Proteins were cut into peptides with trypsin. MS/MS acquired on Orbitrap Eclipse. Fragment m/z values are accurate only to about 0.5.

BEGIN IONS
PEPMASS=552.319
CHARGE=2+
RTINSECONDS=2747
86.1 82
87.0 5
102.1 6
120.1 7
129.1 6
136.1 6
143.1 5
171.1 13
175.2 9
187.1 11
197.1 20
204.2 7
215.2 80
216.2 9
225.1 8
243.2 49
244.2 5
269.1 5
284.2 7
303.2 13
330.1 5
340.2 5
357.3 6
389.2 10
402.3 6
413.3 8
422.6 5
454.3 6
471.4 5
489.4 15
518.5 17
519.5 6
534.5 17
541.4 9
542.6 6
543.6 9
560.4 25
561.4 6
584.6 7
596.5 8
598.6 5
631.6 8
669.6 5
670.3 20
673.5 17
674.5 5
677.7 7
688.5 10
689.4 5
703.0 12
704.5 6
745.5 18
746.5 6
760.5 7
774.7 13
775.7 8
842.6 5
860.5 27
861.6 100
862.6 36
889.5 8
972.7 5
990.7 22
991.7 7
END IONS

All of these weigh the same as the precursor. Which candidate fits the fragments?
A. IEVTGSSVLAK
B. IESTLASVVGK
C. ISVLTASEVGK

Answer: B (IESTLASVVGK). A count of matched b and y ions gives 4 for A, 11 for B and 6 for C.

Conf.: 99%
Peak assignments:
129.1	y1-H2O+
187.1	y2-NH3+
204.2	y2+
215.2	a2+
225.1	b2-H2O+
243.2	b2+
303.2	y3+
330.1	b3+
402.3	y4+
413.3	b4-H2O+
471.4	y5-H2O+
489.4	y5+
543.6	p-H2O++
560.4	y6+
561.4	y6+ 13C
673.5	y7+
774.7	y8+
775.7	y8+ 13C
861.6	y9+
862.6	y9+ 13C
972.7	y10-H2O+
990.7	y10+
991.7	y10+ 13C